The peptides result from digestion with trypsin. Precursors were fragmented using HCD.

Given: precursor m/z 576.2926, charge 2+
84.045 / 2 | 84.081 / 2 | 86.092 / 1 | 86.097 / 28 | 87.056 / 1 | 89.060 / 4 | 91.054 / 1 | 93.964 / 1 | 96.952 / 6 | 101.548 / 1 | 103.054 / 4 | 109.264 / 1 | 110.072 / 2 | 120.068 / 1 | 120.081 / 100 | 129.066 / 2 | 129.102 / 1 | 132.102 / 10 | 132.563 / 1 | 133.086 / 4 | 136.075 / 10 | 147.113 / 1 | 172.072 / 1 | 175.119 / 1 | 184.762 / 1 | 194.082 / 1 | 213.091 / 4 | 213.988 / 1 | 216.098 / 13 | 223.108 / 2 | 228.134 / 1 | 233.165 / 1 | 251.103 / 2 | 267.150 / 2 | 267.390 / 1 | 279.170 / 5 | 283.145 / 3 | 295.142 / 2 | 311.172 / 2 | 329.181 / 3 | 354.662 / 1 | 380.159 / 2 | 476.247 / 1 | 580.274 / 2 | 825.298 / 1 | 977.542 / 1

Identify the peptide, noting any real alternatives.
TNIFSYFFL
Estimated probability: 95%
Also possible: none

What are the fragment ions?
imm L/I = 86.097 | imm N = 87.056 | imm F = 120.081 | y1 = 132.102 | imm Y = 136.075 | b2 = 216.098 | internal SY-CO = 223.108 | internal NI = 228.134 | internal SY = 251.103 | internal FF-CO = 267.150 | y2 = 279.170 | internal FF = 295.142 | b3-H2O = 311.172 | b3 = 329.181 | b4 = 476.247

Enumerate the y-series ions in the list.
y1 and y2.

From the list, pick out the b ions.
b2, b3 and b4.